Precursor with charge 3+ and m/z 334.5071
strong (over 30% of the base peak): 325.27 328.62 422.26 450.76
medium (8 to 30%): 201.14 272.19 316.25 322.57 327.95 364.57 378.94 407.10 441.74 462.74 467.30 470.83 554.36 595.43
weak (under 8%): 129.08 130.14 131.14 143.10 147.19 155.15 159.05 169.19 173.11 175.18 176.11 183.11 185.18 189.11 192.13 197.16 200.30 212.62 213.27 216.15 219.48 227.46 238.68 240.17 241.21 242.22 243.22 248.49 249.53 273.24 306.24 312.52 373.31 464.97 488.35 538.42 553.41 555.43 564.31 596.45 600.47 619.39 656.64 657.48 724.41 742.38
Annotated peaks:
147.19,y1
373.31,y3
488.35,y4
619.39,y5
378.94,y6 2+
422.26,y7 2+
450.76,y8 2+
159.05,b2
742.38,b7
129.08,y1-H2O
242.22,y2-H2O
441.74,y8-H2O 2+
328.62,precursor-H2O 3+
Hits:
1. TGSHMDLIK - confident
Modified residues: none | Formula: C42H72N12O14S | Error: -1.7 ppm | Cleavages seen: 8 of 8 | Protein: Probable malate:quinone oxidoreductase 1 (mqo1, P65421) | Taxon: Staphylococcus aureus | Neutral mass: 1000.499 Da

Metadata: The sample material stems from Staphylococcus aureus subsp. aureus str. Newman. Conditions of this sample: strain: Newman; material: cells; medium: chemically defined medium without methionine; treatment: methionine addition after methionine deprivation; dose: 10 mM methionine. The peptides come from proteins digested with trypsin. The fragment scans are low resolution (about ±0.5 m/z).